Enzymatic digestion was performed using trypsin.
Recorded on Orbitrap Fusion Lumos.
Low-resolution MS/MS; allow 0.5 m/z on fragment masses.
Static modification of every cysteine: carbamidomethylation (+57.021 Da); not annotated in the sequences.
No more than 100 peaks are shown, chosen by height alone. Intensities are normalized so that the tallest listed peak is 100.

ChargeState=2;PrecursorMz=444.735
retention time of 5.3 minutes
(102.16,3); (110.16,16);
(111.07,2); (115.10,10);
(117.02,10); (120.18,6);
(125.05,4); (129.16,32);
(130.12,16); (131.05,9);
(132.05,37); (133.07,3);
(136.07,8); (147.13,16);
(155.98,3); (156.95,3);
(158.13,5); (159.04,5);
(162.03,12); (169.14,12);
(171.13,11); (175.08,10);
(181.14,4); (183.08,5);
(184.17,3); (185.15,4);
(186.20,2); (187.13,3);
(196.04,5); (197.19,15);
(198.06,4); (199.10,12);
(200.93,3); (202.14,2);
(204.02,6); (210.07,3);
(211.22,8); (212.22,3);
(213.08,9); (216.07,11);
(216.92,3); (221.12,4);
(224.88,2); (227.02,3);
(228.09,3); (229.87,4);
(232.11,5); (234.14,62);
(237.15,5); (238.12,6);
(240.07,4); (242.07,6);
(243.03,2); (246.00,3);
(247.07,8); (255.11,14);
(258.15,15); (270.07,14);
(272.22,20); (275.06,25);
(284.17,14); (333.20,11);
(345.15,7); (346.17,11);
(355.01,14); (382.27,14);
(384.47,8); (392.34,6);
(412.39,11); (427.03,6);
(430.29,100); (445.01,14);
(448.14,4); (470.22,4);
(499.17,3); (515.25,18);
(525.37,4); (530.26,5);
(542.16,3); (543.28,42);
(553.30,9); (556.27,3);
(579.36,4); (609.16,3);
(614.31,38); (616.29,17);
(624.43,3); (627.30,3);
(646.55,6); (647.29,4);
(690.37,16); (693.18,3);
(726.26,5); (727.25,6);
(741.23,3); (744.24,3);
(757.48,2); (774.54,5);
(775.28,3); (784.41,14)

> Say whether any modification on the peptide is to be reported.
The answer is no.

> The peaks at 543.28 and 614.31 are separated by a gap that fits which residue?
The gap amounts to 71.03; the matching residue is alanine (A) at residue mass 71.04.

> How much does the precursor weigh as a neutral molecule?
Neutral mass = 2 × (m/z − 1.00728) = 887.455 Da.

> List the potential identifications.
NCALPVSK (very strong)

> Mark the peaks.
- y1-H2O, 129.16
- y1, 147.13
- y2-H2O or y4(2+), 216.07
- y2, 234.14
- a2, 247.07
- y5(2+), 272.22
- b2, 275.06
- y3, 333.20
- b3, 346.17
- y4, 430.29
- y5-H2O, 525.37
- y5, 543.28
- b5, 556.27
- y6, 614.31